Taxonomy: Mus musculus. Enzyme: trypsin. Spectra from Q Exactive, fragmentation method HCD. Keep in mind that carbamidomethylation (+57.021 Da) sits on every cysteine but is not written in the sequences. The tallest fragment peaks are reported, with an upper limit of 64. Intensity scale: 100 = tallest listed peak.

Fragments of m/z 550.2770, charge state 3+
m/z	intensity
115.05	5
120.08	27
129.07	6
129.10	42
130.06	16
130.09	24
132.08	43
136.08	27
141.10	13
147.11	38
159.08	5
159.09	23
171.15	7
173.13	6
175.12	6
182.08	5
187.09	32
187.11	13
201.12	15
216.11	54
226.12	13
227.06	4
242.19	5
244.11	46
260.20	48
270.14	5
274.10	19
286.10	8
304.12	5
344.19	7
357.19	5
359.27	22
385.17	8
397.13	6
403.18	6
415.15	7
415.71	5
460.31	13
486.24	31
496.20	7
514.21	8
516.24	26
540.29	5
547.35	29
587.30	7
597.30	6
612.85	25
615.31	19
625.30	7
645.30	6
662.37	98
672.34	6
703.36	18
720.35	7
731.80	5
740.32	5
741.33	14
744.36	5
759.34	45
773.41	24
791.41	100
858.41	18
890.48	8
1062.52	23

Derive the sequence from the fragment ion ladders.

Since the precursor at m/z 550.2770 has charge 3+, its neutral mass is 1647.809 Da.

With water plus a proton (19.018) as the starting point, the y ladder from the C-terminus reads:
y1 147.11: +128.09 = K
y2 260.20: +113.09 = L/I
y3 359.27: +99.07 = V
y4 460.31: +101.04 = T
y5 547.35: +87.04 = S
y6 662.37: +115.02 = D
y7 791.41: +129.04 = E
y8 890.48: +99.07 = V
y10 1062.52: +172.04 = a gap that may be D + G (this step gives no order)
Whole peptide (MH+) minus the last y ion: 586.30 = a stretch of undetermined residues

With a proton (1.007) as the starting point, the b ladder from the N-terminus reads:
b2 244.11: +243.10 = a gap that may be D + K, or D + Q, or E + N, or G + W (this step gives no order)
b(n) 486.24: +242.13 = a gap that may be E + L/I, or K + N (this step gives no order)
b(n) 587.30: +101.06 = T
b(n) 759.34: +172.04 = a gap that may be D + G (this step gives no order)
b(n) 858.41: +99.07 = V

Partial sequence: <243.10><242.13>T<172.04>VEDSTVLK. Each L may be isoleucine.

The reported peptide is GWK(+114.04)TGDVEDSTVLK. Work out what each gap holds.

GW accounts for the 243.10 gap (calc. 243.101).
K(+114.04) accounts for the 242.13 gap (calc. 242.138).
GD accounts for the 172.04 gap (calc. 172.048).
Whole peptide: calculated 1647.810 Da, measured 1647.809.

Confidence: 99%
Peak identities:
* 147.11 = y1
* 260.20 = y2
* 359.27 = y3
* 460.31 = y4
* 547.35 = y5
* 662.37 = y6
* 791.41 = y7
* 890.48 = y8
* 1062.52 = y10
* 703.36 = y12^2
* 244.11 = b2
* 486.24 = b3
* 587.30 = b4
* 759.34 = b6
* 858.41 = b7
* 129.10 = y1-H2O
* 130.09 = y1-NH3
* 242.19 = y2-H2O
* 773.41 = y7-H2O
* 741.33 = b6-H2O
* 216.11 = a2
* 159.08 = internal TG
* 173.13 = internal TV-CO
* 201.12 = internal TV
* 274.10 = internal TGD
* 344.19 = internal K(+114.04)T
* 403.18 = internal DSTV
* 516.24 = internal K(+114.04)TGD
* 159.09 = W immonium